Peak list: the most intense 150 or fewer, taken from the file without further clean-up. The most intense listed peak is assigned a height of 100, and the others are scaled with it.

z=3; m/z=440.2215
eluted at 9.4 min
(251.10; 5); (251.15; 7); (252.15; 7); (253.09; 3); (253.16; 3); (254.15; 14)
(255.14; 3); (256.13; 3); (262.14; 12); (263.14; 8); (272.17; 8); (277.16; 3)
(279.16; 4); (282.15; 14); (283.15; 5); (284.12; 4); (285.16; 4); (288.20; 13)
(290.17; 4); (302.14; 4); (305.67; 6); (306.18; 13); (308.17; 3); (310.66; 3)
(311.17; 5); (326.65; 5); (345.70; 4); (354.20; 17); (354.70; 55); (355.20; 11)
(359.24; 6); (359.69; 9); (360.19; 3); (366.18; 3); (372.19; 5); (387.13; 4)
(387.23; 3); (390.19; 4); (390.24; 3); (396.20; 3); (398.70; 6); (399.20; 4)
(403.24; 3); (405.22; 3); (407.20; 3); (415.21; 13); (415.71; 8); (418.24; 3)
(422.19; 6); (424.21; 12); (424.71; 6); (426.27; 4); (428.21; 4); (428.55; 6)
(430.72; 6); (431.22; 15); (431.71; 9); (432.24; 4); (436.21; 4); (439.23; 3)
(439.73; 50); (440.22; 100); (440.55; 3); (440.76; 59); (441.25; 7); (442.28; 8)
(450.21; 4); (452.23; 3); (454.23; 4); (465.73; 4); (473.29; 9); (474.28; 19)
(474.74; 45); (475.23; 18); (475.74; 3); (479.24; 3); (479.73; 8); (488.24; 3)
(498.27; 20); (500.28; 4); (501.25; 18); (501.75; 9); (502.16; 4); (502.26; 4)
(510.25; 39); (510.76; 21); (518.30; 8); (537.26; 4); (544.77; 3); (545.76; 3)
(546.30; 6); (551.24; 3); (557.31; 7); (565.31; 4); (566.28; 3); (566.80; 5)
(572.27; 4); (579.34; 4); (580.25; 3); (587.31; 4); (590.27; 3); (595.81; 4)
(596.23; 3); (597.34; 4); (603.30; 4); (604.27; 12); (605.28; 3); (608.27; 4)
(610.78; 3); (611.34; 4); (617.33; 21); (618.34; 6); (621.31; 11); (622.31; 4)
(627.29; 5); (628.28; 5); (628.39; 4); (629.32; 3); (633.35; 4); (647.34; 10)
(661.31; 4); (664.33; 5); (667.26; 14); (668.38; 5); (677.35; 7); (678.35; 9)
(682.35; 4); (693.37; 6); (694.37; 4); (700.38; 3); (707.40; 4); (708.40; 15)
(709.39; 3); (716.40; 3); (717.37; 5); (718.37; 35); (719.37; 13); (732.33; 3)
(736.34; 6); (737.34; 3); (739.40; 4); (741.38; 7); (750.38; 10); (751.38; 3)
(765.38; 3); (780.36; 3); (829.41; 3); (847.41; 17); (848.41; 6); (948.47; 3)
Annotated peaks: y2 (262.14) | y4 (518.30) | y5 (647.34) | y6 (718.37) | y6++ (359.69) | y7 (847.41) | y7++ (424.21) | y8 (948.47) | y8++ (474.74) | y9++ (510.25) | y10++ (566.80) | y5-H2O (629.32) | y7-H2O (829.41) | y7-H2O++ (415.21) | y8-H2O++ (465.73) | y9-H2O++ (501.25) | b3-H2O (282.15) | b5-H2O (454.23) | precursor+++ (440.22) | b3-H2O 13C (283.15) | y6++ 13C (360.19) | y7-H2O++ 13C (415.71) | y7++ 13C (424.71) | y8++ 13C (475.23) | y8++ 13C2 (475.74) | y9-H2O++ 13C (501.75) | y9-H2O++ 13C2 (502.26) | y9++ 13C (510.76) | y6 13C (719.37) | y7 13C (848.41)
Matches:
* EGLATEAEQKDK (0.99)
PTMs: none; Cleavages seen: 8 of 11; From protein: Chaperone protein HtpG (htpG, Q1CZI7); Protein positions: 392-403; Precursor neutral mass: 1317.643 Da; Order not fixed by the main ion series: E1-G2, Q9-K10, D11-K12

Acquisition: Biological source: Myxococcus xanthus. Sample conditions: material: cells; treatment: biotin 100 µM and cephalexin 35 µg/ml; time: 4 h; medium: 1% CTT liquid medium; extract: streptavidin enrichment of biotinylated proteins, on-bead tryptic digest. Enzymatic digestion was performed using trypsin. Spectra were recorded on Orbitrap Exploris 480 using HCD fragmentation.